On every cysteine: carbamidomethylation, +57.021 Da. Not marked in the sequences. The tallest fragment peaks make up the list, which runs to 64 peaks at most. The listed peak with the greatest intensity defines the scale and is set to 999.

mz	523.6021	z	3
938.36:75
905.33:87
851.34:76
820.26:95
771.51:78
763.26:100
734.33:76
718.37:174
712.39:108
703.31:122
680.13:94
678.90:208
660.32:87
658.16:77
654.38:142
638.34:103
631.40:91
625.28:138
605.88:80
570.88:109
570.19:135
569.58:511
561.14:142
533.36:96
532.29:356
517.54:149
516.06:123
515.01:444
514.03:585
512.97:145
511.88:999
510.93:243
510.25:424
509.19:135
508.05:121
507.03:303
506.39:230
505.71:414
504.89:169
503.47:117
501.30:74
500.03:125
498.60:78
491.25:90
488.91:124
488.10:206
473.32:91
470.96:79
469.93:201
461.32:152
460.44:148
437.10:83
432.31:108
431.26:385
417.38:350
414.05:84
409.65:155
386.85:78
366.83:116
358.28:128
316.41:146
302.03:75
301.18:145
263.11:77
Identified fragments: 569.58 -> b11^2+ | 510.25 -> b10-H2O^2+ | 431.26 -> y4 | 532.29 -> y5 | 417.38 -> b8-H2O^2+ or b4 | 469.93 -> b9^2+ | 718.37 -> y7 | 432.31 -> y4 isotope | 533.36 -> y5 isotope | 631.40 -> y6 | 771.51 -> y8-H2O | 851.34 -> b8 | 938.36 -> b9
Suggested sequence: SNNTVYTASVTGQVK (prob. 99%)
Molecular formula: C66H109N19O25; Precursor error: +0.2 ppm; Matched intensity: 26%; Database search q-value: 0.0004; Residues whose order the peaks leave open: S1-A8, G12-K15

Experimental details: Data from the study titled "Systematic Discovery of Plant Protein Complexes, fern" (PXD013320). Taxonomy: Ceratopteris richardii. Frozen fronds powdered, extracted in Tris/NaCl/NP40 buffer, fractionated by SEC (BioSep SEC-s4000), SP3 bead digestion with trypsin, C18 desalting, Orbitrap Fusion data-dependent CID, 75 min gradient. Sample details: run type: fraction series; material: frond extract; extract: native extract, size exclusion chromatography. Proteins were proteolysed with trypsin. Instrument for these spectra: Orbitrap Fusion. Fragment masses are of low resolution, good to about 0.5 m/z.